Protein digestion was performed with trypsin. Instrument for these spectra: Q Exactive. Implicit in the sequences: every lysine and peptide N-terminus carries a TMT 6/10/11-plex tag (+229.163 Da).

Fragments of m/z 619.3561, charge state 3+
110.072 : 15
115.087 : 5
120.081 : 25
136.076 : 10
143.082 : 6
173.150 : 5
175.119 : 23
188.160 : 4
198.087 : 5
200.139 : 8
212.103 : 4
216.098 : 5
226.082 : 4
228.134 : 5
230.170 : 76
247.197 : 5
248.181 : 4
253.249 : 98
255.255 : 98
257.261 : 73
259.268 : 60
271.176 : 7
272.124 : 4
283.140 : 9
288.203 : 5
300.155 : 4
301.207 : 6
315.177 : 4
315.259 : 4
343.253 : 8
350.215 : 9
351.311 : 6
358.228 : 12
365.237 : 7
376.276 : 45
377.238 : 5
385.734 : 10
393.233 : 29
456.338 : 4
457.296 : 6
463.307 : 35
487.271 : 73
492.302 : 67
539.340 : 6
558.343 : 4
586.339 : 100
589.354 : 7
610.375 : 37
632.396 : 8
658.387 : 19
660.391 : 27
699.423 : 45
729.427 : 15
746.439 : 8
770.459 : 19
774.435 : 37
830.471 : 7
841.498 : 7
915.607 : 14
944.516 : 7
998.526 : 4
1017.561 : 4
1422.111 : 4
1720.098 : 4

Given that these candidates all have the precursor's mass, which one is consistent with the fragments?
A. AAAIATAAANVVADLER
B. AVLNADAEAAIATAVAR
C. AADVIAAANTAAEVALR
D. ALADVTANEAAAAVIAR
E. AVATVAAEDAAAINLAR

Candidate C.

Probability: 0.99
Fragment assignments:
175.12  y1
230.17  tag ion
271.18  y2-NH3
272.12  int(AAE)
288.20  y2
300.16  int(AEV)
301.21  b1
487.27  b3
558.34  a4
586.34  b4
658.39  y6
699.42  b5
729.43  y7
770.46  b6
830.47  y8
841.50  b7
944.52  y9
998.53  y10-NH3
Further peaks fit a co-eluting peptide: YVPANLENIFSK [z=3] - y1 376.28, y2 463.31, b2 492.30, b3 589.35, y3 610.38, b4 660.39, b5 774.44